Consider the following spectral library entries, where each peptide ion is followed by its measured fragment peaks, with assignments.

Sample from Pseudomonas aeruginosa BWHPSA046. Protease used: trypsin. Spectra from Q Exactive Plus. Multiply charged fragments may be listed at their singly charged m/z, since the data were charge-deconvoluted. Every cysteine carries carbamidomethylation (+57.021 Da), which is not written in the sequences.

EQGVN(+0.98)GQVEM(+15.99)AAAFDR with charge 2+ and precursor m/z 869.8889
[129.066 0.090]
[129.102 0.300]
[136.075 0.083]
[147.076 0.117]
[175.119 0.336] <y1+>
[179.048 0.429]
[198.087 0.120]
[215.139 0.108]
[240.098 0.276] <b2-H2O+>
[240.134 0.098]
[258.109 0.081] <b2+>
[278.116 0.317]
[297.118 0.406] <b3-H2O+>
[301.115 0.095] <int(N(+0.98)GQ)>
[311.171 0.138]
[315.130 0.218] <b3+>
[350.183 0.081]
[357.212 0.070]
[368.192 0.401]
[391.202 0.135]
[396.187 0.129] <b4-H2O+>
[437.217 0.193] <y3+>
[508.252 0.264] <y4+>
[560.280 0.071]
[579.290 0.067] <y5+>
[622.292 0.131]
[650.328 0.122] <y6+>
[666.313 0.094]
[712.825 0.067] <y13++>
[733.357 0.092]
[795.363 0.072] <b8-H2O+>
[796.366 0.087] <y15-H2O++>
[797.363 0.149] <y7+>
[798.378 0.076]
[862.409 0.197] <y8-CH4SO+>
[884.749 0.081]
[926.400 0.533] <y8+>
[929.389 0.374]
[961.466 0.104]
[986.457 0.067]
[1025.471 0.326] <y9+>
[1042.474 0.102]
[1058.455 1.000]
[1095.508 0.347]
[1112.473 0.106]
[1114.504 0.127]
[1129.493 0.899]
[1129.509 0.161]
[1146.554 0.130] <y11-CH4SO+>
[1153.520 0.070] <y10+>
[1166.516 0.072]
[1167.541 0.092]
[1210.557 0.112] <y11+>
[1225.554 0.102]
[1241.575 0.072]
[1261.573 0.625]
[1295.575 0.167]
[1312.583 0.074]
[1325.574 0.960] <y12+>
[1327.589 0.132]
[1395.639 0.100]
[1417.684 0.125]
[1418.661 0.067]
[1481.678 0.117] <y14+>
Confidence in the match: confident, 99%